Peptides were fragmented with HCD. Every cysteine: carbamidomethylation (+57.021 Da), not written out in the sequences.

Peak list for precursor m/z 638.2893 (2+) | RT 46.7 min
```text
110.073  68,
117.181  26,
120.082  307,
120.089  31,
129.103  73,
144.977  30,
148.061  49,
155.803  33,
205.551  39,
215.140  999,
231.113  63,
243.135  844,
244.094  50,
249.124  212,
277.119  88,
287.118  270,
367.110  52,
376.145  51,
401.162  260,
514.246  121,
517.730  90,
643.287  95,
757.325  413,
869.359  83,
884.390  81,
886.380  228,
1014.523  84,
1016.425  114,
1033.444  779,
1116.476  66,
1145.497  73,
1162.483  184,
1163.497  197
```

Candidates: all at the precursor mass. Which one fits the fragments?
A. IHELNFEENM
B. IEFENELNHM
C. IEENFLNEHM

Which one? B, IEFENELNHM. Matching b and y ions: 1 for A, 9 for B and 5 for C.

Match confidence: 99%
Assigned peaks: y2 at 287.12, y3 at 401.16, y4 at 514.25, y5 at 643.29, y6 at 757.33, y7 at 886.38, y8 at 1033.44, y9 at 1162.48, b2 at 243.14, y7-NH3 at 869.36, y8-NH3 at 1016.43, a2 at 215.14, EN internal at 244.09, EF-CO internal at 249.12, EF internal at 277.12, imm H at 110.07, imm F at 120.08